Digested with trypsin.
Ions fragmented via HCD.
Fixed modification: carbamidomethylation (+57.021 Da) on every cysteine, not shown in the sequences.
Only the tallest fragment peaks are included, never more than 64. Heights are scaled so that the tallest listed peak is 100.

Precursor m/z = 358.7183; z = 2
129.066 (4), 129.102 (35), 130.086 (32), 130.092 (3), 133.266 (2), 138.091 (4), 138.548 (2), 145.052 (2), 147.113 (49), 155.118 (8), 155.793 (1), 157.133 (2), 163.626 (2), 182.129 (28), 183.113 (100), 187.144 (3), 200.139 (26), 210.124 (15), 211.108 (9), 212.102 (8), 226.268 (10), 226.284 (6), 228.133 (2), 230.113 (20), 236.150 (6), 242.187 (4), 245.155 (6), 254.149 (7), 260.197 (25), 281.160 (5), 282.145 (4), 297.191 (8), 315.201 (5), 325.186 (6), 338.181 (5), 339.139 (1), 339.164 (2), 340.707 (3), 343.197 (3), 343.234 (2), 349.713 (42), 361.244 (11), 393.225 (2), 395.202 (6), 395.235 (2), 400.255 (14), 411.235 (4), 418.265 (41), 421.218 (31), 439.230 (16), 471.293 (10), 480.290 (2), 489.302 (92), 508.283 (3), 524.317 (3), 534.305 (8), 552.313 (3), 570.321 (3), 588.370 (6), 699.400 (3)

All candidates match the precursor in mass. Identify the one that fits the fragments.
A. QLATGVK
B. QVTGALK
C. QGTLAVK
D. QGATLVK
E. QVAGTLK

Result: E, QVAGTLK.

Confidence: 99%
Ions assigned: 147.113 = y1; 260.197 = y2; 361.244 = y3; 418.265 = y4; 489.302 = y5; 245.155 = y5^2; 588.370 = y6; 228.133 = b2; 570.321 = b6; 129.102 = y1-18; 130.086 = y1-17; 242.187 = y2-18; 343.234 = y3-18; 400.255 = y4-18; 471.293 = y5-18; 236.150 = y5-18^2; 210.124 = b2-18; 211.108 = b2-17; 281.160 = b3-18; 282.145 = b3-17; 338.181 = b4-18; 339.164 = b4-17; 439.230 = b5-18; 552.313 = b6-18; 200.139 = a2; 349.713 = precursor-18^2; 129.066 = int. AG; 212.102 = int. AGT-18; 230.113 = int. AGT; 343.197 = int. AGTL